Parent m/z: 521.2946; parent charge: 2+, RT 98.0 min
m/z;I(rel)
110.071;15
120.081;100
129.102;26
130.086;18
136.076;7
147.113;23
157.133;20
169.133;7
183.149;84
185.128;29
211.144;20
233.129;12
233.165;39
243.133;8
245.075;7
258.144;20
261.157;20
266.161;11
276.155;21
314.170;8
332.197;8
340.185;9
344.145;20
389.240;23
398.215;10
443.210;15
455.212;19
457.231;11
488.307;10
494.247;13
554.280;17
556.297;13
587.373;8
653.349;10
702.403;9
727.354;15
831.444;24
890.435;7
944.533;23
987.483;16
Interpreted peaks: y1-H2O (129.102), y1-NH3 (130.086), y1 (147.113), a2 (183.149), b2 (211.144), internal LE (243.133), internal ED (245.075), y2-H2O (258.144), y2 (276.155), internal DVV (314.170), b3 (340.185), internal EDV (344.145), y3 (389.240), internal EDVV (443.210), b4 (455.212), internal LEDV (457.231), y4 (488.307), b5 (554.280), y5 (587.373), b6 (653.349), y6 (702.403), y7 (831.444), y8 (944.533)
Assignment: PLEDVVIEK
Estimated confidence: almost certain, 99%
Modifications: none; Molecular formula: C47H80N10O16; Calculated mass: 1040.5754 Da; Mass error: -0.7 ppm; Matched intensity: 56%; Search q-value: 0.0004; Taxon: Cupriavidus metallidurans; Observed mass: 1040.575 Da; Peptide ends: one end was not made by the enzyme

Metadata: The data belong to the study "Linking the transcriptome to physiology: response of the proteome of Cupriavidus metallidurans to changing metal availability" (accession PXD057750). Taxonomy: Cupriavidus metallidurans CH34. Sample conditions: medium: Tris-buffered mineral salt medium with sodium gluconate. The protein sample was treated with trypsin for digestion. Instrument = Orbitrap Exploris 480; fragmentation = HCD.